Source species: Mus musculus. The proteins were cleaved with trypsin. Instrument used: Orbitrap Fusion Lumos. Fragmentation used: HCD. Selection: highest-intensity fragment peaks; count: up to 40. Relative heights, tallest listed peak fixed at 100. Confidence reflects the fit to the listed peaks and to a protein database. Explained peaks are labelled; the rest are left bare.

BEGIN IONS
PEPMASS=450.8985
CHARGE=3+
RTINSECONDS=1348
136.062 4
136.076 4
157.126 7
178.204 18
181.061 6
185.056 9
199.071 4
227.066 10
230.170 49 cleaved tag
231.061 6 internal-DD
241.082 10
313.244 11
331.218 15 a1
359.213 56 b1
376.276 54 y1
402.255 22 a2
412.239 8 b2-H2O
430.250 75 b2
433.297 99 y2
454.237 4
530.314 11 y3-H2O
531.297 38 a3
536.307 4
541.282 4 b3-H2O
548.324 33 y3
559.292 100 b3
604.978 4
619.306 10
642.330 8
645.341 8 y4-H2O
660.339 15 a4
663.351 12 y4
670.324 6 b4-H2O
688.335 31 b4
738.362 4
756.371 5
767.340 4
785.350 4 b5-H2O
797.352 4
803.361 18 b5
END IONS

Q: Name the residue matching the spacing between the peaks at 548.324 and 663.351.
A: The observed gap, 115.027, agrees with the residue mass of aspartate (D), 115.027.

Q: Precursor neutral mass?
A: The expression (m/z − 1.00728) × 3 evaluates to 1349.674 Da.

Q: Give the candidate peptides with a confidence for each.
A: (tmt)-EAEEDDGK(tmt) (almost certain, 99%)

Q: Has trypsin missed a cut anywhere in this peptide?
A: Zero missed sites.

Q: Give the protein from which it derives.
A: High mobility group nucleosome-binding domain-containing protein 5 (Hmgn5, Q9JL35), residues 218 to 225.

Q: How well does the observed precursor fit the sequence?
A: The m/z calculates to 450.8978, so the error is +1.5 ppm.